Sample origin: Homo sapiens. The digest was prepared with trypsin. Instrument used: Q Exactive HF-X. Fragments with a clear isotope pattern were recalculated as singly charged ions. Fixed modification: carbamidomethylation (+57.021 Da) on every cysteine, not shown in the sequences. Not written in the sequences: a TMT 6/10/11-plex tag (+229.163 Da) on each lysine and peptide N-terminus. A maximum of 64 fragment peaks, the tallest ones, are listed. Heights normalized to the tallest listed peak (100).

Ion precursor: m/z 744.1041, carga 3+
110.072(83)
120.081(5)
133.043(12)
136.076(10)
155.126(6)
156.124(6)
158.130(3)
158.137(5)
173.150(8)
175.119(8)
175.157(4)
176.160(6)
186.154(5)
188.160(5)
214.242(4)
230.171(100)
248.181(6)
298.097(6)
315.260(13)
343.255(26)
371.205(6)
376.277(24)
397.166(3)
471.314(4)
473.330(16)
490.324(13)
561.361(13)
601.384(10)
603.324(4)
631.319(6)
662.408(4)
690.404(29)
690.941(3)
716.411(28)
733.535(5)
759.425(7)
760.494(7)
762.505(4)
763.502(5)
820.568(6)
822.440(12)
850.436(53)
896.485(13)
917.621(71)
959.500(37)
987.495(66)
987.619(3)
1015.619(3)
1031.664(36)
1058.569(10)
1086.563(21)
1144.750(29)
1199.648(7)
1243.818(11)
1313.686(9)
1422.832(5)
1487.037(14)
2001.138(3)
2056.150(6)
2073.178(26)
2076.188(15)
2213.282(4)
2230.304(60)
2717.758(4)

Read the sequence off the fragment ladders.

With a charge of 3+, the precursor at m/z 744.1041 amounts to 2229.290 Da as a neutral molecule.

y ions: C-terminus first, starting mass water plus a proton (19.018):
y1 376.277: +357.259 = K(+229.16)
y2 733.535: +357.258 = K(+229.16)
y3 820.568: +87.033 = S
y4 917.621: +97.053 = P
y5 1031.664: +114.043 = N
y6 1144.750: +113.086 = L/I
y7 1243.818: +99.068 = V
Delta (MH+ - last y): 986.48 = an unresolved gap

With a proton (1.007) as the starting point, the b ladder from the N-terminus reads:
b1 343.255: +342.248 = L/I with the terminal +229.16
b2 490.324: +147.069 = F
b3 561.361: +71.037 = A
b4 690.404: +129.043 = E
b5 850.436: +160.032 = C(+57.02)
b6 987.495: +137.059 = H
b7 1086.563: +99.068 = V
b8 1199.648: +113.085 = L/I
b9 1313.686: +114.038 = N

It matches LFAECHVINPSKK, which is 2229.291 Da by calculation. Note that the steps do not separate L from I.

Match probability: 99%
Annotated peaks:
* 110.072 = imm. H
* 120.081 = imm. F
* 133.043 = imm. C(cam)
* 230.171 = whole tag
* 298.097 = internal CH
* 315.260 = a1
* 343.255 = b1
* 376.277 = y1
* 397.166 = internal CHV
* 490.324 = b2
* 561.361 = b3
* 662.408 = a4
* 690.404 = b4
* 690.941 = y8++
* 733.535 = y2
* 820.568 = y3
* 822.440 = a5
* 850.436 = b5
* 917.621 = y4
* 959.500 = a6
* 987.495 = b6
* 1031.664 = y5
* 1058.569 = a7
* 1086.563 = b7
* 1144.750 = y6
* 1199.648 = b8
* 1243.818 = y7
* 1313.686 = b9
* 2230.304 = prec